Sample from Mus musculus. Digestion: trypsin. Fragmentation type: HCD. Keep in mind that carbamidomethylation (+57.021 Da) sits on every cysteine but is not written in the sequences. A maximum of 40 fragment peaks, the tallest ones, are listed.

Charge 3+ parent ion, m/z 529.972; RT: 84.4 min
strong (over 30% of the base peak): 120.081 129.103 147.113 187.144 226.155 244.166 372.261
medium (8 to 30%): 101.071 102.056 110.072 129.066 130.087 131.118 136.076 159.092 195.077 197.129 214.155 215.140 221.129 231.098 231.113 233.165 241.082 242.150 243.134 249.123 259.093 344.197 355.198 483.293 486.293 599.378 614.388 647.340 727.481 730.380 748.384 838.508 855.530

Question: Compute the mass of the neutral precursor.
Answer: Mass (neutral) 1586.894 Da, computed as (m/z − 1.00728) × 3.

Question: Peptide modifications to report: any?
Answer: The answer is no.

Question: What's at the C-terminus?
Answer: The residue is lysine (K).

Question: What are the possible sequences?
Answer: EELFTLQLIEPKK (confidence 95%)

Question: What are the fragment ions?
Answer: [(120.081, "imm F"), (129.103, "y1-H2O"), (226.155, "internal-PK"), (372.261, "y3"), (187.144, "internal-TL-CO"), (147.113, "y1"), (242.150, "y4-H2O++"), (101.071, "imm Q"), (355.198, "internal-EPK"), (215.140, "internal-TL"), (130.087, "y1-NH3"), (483.293, "y4-H2O"), (259.093, "b2"), (102.056, "a1"), (197.129, "internal-TL-H2O"), (614.388, "y5"), (231.113, "internal-FT-H2O"), (241.082, "b2-H2O"), (231.098, "a2"), (838.508, "y7-NH3"), (855.530, "y7"), (221.129, "internal-FT-CO"), (249.123, "internal-FT"), (243.134, "internal-EL")]

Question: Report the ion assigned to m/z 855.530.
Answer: m/z 855.530 corresponds to y7, i.e. the last 7 residues (QLIEPKK), charge 1+.

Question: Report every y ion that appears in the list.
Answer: y1, y3, y5 and y7.

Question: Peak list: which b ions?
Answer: b2.

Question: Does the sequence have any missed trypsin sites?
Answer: Uncut after K12; total 1.